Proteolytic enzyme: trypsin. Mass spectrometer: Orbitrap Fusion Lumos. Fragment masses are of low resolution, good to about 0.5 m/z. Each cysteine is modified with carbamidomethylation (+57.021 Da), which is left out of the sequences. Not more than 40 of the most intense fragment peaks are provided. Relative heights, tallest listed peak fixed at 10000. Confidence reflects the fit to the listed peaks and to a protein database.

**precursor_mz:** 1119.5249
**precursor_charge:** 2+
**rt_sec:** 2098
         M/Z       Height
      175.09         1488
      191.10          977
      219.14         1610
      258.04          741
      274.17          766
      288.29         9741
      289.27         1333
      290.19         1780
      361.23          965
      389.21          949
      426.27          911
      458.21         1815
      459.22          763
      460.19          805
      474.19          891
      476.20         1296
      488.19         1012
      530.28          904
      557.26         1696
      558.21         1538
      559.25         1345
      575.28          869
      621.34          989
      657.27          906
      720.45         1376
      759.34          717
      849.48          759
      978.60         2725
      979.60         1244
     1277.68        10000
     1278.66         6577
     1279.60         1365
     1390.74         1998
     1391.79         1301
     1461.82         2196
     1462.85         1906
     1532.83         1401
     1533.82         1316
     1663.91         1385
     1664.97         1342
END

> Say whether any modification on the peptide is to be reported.
No, nothing to report.

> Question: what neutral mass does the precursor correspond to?
Subtract 1.00728 from the m/z and multiply the result by 2: 2237.035 Da.

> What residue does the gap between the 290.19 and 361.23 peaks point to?
Observed difference: 71.04. Matching residue: alanine (A). Residue mass: 71.04.

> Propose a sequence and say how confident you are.
SMAADVMAALPSDEEVFADLR (confidence 99%)

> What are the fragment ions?
175.09 = y1 +R; 288.29 = y2 +L; 474.19 = y4 +AD; 621.34 = y5 +F; 720.45 = y6 +V; 849.48 = y7 +E; 978.60 = y8 +E; 1277.68 = y11 +PSD; 1390.74 = y12 +L; 1461.82 = y13 +A; 1532.83 = y14 +A; 1663.91 = y15 +M; 219.14 = b2 +SM; 290.19 = b3 +A; 361.23 = b4 +A; 476.20 = b5 +D; 575.28 = b6 +V; 458.21 = b5-H2O; 557.26 = b6-H2O; 759.34 = b8-H2O; 191.10 = a2; 979.60 = y8 isotope; 1278.66 = y11 isotope; 1391.79 = y12 isotope; 1462.85 = y13 isotope; 1533.82 = y14 isotope; 1664.97 = y15 isotope